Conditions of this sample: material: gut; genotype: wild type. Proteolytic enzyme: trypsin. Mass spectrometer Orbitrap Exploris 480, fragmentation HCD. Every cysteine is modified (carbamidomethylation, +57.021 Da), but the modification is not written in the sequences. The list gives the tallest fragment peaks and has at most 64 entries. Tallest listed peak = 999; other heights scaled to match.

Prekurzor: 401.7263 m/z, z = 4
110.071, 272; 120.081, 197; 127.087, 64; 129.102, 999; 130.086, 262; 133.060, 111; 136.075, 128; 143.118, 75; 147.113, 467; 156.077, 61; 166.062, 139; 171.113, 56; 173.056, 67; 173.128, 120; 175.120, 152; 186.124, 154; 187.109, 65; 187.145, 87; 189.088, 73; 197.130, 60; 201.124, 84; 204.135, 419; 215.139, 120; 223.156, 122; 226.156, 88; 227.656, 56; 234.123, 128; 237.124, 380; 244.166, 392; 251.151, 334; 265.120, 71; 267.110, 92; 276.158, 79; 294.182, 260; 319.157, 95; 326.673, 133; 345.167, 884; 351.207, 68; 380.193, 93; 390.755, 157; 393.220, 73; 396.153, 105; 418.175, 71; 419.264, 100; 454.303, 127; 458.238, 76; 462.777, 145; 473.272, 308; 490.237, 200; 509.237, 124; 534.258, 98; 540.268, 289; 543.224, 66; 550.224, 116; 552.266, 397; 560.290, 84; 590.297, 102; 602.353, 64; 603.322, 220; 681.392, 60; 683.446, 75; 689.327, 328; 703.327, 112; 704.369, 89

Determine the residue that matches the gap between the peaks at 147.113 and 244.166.
Delta = 97.053; match: proline (P) (residue mass 97.053).

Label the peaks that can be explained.
y1-H2O 129.102 | y1 147.113 | y2 244.166 | H immonium 110.071 | y1-NH3 130.086 | y7++ 390.755 | y9++ 462.777 | y4 454.303 | b5-NH3 550.224 | y8++ 419.264 | y2-H2O 226.156 | y6 683.446 | y4++ 227.656

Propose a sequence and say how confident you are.
KHEDGLSGPTKPLPK - confident

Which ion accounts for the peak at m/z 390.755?
m/z: 390.755 | Ion: y7++ | Description: the last 7 residues (PTKPLPK), charge 2+

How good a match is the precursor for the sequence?
Calculated m/z 401.7255 implies an error of +2.0 ppm.

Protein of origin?
Sarcosine dehydrogenase, mitochondrial isoform X1 (sardh, A0AC58GJ37), residues 48 to 62.

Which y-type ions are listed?
y1, y2, y4, y6, y7, y8 and y9.